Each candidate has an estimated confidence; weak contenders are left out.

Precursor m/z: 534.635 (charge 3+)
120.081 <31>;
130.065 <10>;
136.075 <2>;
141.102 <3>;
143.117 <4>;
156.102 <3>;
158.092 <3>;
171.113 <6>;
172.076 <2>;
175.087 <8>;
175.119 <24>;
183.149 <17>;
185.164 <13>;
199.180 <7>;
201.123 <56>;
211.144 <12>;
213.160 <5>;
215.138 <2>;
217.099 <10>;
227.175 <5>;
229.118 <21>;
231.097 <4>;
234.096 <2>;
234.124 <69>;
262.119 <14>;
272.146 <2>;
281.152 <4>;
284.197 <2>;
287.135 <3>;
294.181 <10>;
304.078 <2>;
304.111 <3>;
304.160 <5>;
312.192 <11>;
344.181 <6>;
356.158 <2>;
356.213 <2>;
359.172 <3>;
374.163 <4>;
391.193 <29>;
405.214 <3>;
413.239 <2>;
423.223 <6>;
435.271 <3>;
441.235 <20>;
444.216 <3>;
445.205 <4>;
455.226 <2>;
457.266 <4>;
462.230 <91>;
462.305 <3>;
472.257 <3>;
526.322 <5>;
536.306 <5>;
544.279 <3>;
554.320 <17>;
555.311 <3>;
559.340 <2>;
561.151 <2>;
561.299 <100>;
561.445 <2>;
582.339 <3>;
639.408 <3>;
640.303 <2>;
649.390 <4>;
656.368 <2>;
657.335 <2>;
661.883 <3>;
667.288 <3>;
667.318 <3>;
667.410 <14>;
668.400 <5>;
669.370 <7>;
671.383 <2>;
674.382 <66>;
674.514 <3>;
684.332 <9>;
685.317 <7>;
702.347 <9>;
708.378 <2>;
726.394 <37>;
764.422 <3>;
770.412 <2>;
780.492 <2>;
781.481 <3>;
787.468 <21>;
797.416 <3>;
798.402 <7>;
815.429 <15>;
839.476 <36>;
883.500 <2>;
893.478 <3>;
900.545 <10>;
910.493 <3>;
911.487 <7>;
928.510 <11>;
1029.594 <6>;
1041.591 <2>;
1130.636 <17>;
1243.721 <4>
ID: NFPLTELLLVASER [0.99]
Mods: none | Calculated monoisotopic mass: 1600.8825 Da | Backbone bonds with an ion: 12 of 13 | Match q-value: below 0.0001 | From protein: Aspartate-semialdehyde dehydrogenase (asd, A0A1H4KQI1) | Residues: 24-37 | Precursor neutral mass: 1600.883 Da
Marked peaks: 120.081 (immonium F) | 143.117 (internal-VA-CO) | 158.092 (y1-NH3+) | 171.113 (internal-VA) | 175.119 (y1+) | 183.149 (internal-PL-CO) | 185.164 (internal-LV-CO) | 199.180 (internal-LL-CO) | 211.144 (internal-PL) | 213.160 (internal-LV) | 215.138 (internal-LT) | 227.175 (internal-LL) | 231.097 (internal-TE) | 234.124 (a2+) | 262.119 (b2+) | 272.146 (y5-H2O++) | 281.152 (y5++) | 284.197 (internal-LVA) | 287.135 (y2-NH3+) | 294.181 (internal-PLT-H2O) | 304.160 (y2+) | 312.192 (internal-PLT) | 344.181 (internal-LTE) | 359.172 (b3+) | 374.163 (y3-NH3+) | 391.193 (y3+) | 441.235 (internal-PLTE) | 444.216 (y4-H2O+) | 445.205 (y4-NH3+) | 455.226 (b4-NH3+) | 457.266 (internal-LTEL) | 462.230 (y4+) | 472.257 (b4+) | 544.279 (y5-NH3+) | 554.320 (internal-PLTEL) | 561.299 (y5+) | 656.368 (y6-H2O+) | 661.883 (y12-H2O++) | 674.382 (y6+) | 684.332 (b6-H2O+) | 685.317 (b6-NH3+) | 702.347 (b6+) | 787.468 (y7+) | 797.416 (b7-H2O+) | 798.402 (b7-NH3+) | 815.429 (b7+) | 900.545 (y8+) | 910.493 (b8-H2O+) | 911.487 (b8-NH3+) | 928.510 (b8+) | 1029.594 (y9+) | 1041.591 (b9+) | 1130.636 (y10+) | 1243.721 (y11+)
Probable second peptide in the scan: DILGSFLFR (2+), giving 229.118 (b2+) | 435.271 (y3+) | 582.339 (y4+) | 669.370 (y5+) | 726.394 (y6+) | 839.476 (y7+) | 893.478 (b8+)

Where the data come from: Origin (species): Maribacter sp. MAR_2009_72. Digestion was done with trypsin. The instrument in this experiment was Q Exactive HF; ions were fragmented by HCD.